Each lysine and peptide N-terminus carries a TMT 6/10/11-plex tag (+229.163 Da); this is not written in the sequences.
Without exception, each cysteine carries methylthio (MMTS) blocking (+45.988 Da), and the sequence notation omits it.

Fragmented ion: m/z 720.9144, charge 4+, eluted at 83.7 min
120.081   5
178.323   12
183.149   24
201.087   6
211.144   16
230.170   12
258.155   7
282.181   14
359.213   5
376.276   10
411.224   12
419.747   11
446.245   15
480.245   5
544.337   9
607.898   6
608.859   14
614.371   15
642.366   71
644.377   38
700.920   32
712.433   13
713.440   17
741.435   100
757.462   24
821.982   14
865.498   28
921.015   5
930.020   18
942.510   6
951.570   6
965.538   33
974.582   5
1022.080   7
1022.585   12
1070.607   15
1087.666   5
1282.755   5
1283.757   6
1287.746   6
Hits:
  ESPVVPLAESELLAEILEEARK (prob. 0.99)
PTMs: only the fixed ones
Chemical formula: C123[13C]8H220N28[15N]2O41
Share of listed intensity explained: 89%
Backbone bonds with an ion: 16 of 21
Source protein: Trans-1,2-dihydrobenzene-1,2-diol dehydrogenase (Dhdh, Q9DBB8)
Location: 301-322
Species: Mus musculus
Precursor neutral mass: 2879.628 Da
Order not fixed by the main ion series: P3-V4, L17-R21
Fragment ions:
183.149  int(PL-CO)
201.087  int(AE)
211.144  int(PL)
230.170  cleaved tag
282.181  int(PLA)
359.213  b1
376.276  y1
411.224  int(PLAE)
446.245  b2
544.337  y7++
608.859  y8++
614.371  a4
642.366  b4
644.377  y9++
700.920  y10++
713.440  a5
741.435  b5
757.462  y11++
821.982  y12++
865.498  y13++
921.015  y14-H2O++
930.020  y14++
951.570  b7
965.538  y15++
974.582  y6
1022.080  y16++
1022.585  y16++ isotope
1070.607  y17++
1087.666  y7
1287.746  y9

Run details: The specimen is from Mus musculus. Sample details: strain: C57BL/6J; material: quadriceps muscle; extract: TiO2 phosphopeptide enrichment (acetyl-lysine flow-through); sex: male; mixed groups: young, aged, aged + Corylin, pooled reference. The protease here was trypsin. Recorded on Orbitrap Fusion Lumos.